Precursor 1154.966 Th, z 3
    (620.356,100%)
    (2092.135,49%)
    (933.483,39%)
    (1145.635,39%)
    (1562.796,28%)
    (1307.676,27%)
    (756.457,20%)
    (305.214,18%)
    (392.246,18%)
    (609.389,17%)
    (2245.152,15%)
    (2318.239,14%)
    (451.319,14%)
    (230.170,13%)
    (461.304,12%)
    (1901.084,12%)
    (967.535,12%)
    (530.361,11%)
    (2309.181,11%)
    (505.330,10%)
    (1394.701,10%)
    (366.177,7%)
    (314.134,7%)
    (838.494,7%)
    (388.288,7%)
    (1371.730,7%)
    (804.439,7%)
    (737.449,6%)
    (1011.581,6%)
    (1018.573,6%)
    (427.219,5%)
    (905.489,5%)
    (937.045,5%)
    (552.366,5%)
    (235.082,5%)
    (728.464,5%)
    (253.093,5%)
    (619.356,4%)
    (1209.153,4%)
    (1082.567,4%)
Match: [TMTpro]-SIDPSEIVPEPK[TMTpro]PASPGADETQGTK[TMTpro]
ID confidence: 0.99
Elemental formula: C133[13C]21H251N31[15N]6O51 | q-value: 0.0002 | From protein: Low-density lipoprotein receptor-related protein 2 (Lrp2, A2ARV4) | Protein positions: 4563-4587 | Species: Mus musculus | Precursor neutral mass: 3461.876 Da | Residues whose order the peaks leave open: P4-S5, P9-E10, P11-K12, P13-A14, P16-A18
Ion assignments: cleaved tag at 305.21, int PSE at 314.13, b1 at 392.25, int PSEI at 427.22, y1 at 451.32, b2 at 505.33, int PK[TMTpro] at 530.36, y2 at 552.37, y3 at 609.39, b3 at 620.36, y4 at 737.45, int PEPK[TMTpro] at 756.46, b5 at 804.44, y5 at 838.49, a6 at 905.49, b6 at 933.48, y6 at 967.54, y7 at 1082.57, b8 at 1145.64, y18++ at 1209.15, y10 at 1307.68, b10 at 1371.73, y11 at 1394.70, y13 at 1562.80, b12 at 1901.08, y15 at 2092.14, y17 at 2318.24

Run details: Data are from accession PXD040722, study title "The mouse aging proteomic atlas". The sample comes from Mus musculus. Conditions of this sample: strain: C57BL/6J; genotype: wild type; mixed in run: ages 6, 15, 24 and 30 months. Digest: trypsin. Note that the instrument was Orbitrap Fusion Lumos.